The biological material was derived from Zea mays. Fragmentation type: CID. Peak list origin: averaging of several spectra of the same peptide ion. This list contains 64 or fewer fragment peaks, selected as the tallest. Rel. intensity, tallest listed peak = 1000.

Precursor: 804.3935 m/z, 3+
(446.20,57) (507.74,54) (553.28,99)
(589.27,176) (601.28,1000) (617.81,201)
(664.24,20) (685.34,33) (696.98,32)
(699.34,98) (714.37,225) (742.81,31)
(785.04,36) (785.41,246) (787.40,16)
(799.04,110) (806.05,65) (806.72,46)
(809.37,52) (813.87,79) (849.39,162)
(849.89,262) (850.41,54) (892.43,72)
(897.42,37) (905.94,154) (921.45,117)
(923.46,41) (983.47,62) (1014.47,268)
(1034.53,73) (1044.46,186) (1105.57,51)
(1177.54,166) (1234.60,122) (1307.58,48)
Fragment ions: {"b4": 446.20, "y9++": 507.74, "b10++": 553.28, "y10++": 589.27, "y5": 601.28, "b11++": 617.81, "b12++": 699.34, "y6": 714.37, "y7": 785.41, "b14++": 813.87, "b15++": 849.39, "b15++ isotope": 849.89, "b15++ 2nd isotope": 850.41, "b16-NH3++": 897.42, "b16++": 905.94, "b8": 921.45, "y17++": 983.47, "y9": 1014.47, "b9": 1034.53, "b10": 1105.57, "y10": 1177.54, "b11": 1234.60}
First choice: GM[Oxidation]LQPHQIIAEYNN[Deamidated]AIPEAER, uncertain, 60%; GM[Oxidation]LQPHQIIAEYN[Deamidated]NAIPEAER, outside chance, 30%
Taxon: Zea mays